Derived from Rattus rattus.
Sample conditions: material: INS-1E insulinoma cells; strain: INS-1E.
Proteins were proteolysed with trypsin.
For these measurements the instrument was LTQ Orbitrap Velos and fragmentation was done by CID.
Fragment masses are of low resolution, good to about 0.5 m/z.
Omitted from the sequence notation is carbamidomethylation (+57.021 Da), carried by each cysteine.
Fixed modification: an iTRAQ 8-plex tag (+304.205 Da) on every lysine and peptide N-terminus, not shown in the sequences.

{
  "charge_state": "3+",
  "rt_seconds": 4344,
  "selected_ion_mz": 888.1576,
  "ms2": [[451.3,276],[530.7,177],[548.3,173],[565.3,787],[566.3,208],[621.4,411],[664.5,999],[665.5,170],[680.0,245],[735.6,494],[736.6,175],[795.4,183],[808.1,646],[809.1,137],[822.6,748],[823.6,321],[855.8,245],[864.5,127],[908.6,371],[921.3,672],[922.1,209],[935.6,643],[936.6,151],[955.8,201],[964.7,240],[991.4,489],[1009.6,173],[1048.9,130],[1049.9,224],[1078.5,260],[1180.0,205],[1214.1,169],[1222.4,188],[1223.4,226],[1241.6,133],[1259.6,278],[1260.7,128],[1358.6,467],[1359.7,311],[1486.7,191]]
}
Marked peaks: y1+ 451.3, y2+ 565.3, y3+ 664.5, y4+ 735.6, y5+ 822.6, y6+ 935.6, y15++ 991.4, b4+ 795.4, b5+ 908.6, b6+ 1009.6, b8+ 1259.6, b9+ 1358.6, b9++ 680.0, b10+ 1486.7, b11++ 808.1, b12++ 864.5, b13++ 921.3, b14++ 964.7, b16++ 1049.9, y2-NH3+ 548.3, b7-H2O+ 1078.5, b8-H2O+ 1241.6, b12-H2O++ 855.8, b14-H2O++ 955.8, y16++ or y7+ 1048.9, y2+ isotope 566.3, y3+ isotope 665.5, y4+ isotope 736.6, y5+ isotope 823.6, y6+ isotope 936.6, b8+ isotope 1260.7, b9+ isotope 1359.7
Proposed peptides: {"M(+15.99)DDLLTSYVQQILSAVNK": "99%"}
Modified residues: oxidation on M1; Monoisotopic mass: 2661.4509 Da; Mass error: +0.0 ppm; Protein match: Unconventional myosin-VIIb (Myo7b, F1M885); Position in protein: 2089-2106; Observed mass: 2661.451 Da; Order not shown by the fragments: M1-D3, S7-Y8